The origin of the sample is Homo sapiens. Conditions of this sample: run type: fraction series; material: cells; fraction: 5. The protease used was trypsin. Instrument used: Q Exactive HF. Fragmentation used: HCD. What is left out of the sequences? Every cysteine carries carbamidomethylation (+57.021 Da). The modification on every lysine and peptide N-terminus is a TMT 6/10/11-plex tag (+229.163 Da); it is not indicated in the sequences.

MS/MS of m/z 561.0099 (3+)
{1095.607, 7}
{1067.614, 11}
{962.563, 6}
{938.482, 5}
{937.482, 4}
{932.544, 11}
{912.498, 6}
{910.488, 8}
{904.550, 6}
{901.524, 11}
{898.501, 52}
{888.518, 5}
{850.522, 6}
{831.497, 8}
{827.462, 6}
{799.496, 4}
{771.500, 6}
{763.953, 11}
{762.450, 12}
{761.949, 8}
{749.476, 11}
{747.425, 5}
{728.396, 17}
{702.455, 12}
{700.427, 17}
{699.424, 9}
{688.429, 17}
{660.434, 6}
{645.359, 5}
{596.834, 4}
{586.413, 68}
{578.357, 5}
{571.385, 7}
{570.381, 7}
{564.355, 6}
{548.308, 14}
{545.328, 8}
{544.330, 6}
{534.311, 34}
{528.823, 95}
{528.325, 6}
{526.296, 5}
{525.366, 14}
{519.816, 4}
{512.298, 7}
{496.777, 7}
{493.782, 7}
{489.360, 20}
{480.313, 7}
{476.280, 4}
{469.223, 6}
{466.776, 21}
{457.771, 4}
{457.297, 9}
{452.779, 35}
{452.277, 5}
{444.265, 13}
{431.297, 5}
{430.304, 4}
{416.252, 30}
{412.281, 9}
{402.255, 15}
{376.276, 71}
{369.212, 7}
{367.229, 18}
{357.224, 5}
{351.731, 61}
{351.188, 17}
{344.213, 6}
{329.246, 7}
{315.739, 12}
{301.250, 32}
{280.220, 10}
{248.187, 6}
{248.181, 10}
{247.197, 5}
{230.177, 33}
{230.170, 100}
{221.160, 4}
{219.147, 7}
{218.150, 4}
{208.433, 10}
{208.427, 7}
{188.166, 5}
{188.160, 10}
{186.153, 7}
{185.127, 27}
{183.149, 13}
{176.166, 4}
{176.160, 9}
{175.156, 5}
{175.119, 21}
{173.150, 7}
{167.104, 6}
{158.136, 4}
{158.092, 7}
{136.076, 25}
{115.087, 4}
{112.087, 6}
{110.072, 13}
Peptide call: KDETYPIK
Match probability: 0.99
Modified residues: only the fixed ones
Precursor mass error: +0.7 ppm
Bonds covered: 6 of 7
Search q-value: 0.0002
Precursor neutral mass: 1680.008 Da
Order not fixed by the main ion series: K1-D2
Peak labels:
136.076  Y immonium
230.170  tag ion
351.731  b2^2
376.276  y1
416.252  b3^2
457.771  b4-18^2
466.776  b4^2
489.360  y2
548.308  b5^2
586.413  y3
596.834  b6^2
702.455  b2
749.476  y4
831.497  b3
850.522  y5
904.550  a4
932.544  b4
1067.614  a5
1095.607  b5